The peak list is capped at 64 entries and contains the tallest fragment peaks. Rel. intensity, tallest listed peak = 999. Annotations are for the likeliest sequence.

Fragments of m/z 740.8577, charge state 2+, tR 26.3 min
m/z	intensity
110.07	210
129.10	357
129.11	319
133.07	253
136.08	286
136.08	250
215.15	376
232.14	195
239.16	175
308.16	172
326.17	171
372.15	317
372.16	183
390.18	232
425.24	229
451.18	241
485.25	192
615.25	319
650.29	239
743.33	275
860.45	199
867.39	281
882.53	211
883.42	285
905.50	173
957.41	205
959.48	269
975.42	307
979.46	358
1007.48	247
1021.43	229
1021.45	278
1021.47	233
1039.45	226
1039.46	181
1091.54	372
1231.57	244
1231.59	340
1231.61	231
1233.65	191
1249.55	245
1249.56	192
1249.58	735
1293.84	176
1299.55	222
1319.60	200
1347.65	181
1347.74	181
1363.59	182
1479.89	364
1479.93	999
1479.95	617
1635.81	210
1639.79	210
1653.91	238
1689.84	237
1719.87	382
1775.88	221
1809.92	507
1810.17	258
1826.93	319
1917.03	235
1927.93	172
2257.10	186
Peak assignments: [(1249.58, "b10"), (1091.54, "y9"), (1231.59, "b10-H2O"), (615.25, "b5-H2O"), (136.08, "imm(Y)"), (1021.45, "b8-H2O"), (390.18, "b3"), (425.24, "y4-NH3"), (1039.45, "b8"), (372.16, "b3-H2O")]
Top candidate: EIM(+15.99)WGYKDPLVN (confidence 0.90)
Calculated monoisotopic mass: 1479.7068 Da
Explained intensity: 18%
From protein: Scavenger receptor class B member 1 (SCARB1, Q8WTV0)
Taxon: Homo sapiens
Observed mass: 1479.701 Da

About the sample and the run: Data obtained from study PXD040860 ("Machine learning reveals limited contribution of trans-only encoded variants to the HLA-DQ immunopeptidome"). Species: Homo sapiens. Conditions of this sample: run type: fraction series; strain: IHW09084; material: HLA-homozygous B lymphoblastoid cells; medium: RPMI with 15% fetal bovine serum and sodium pyruvate; extract: HLA-DQ-bound peptides (SPVL3 antibody affinity eluate); fraction: RP-HPLC fraction 23. Enzyme field: none; sample not digested. The spectra were recorded on TripleTOF 5600.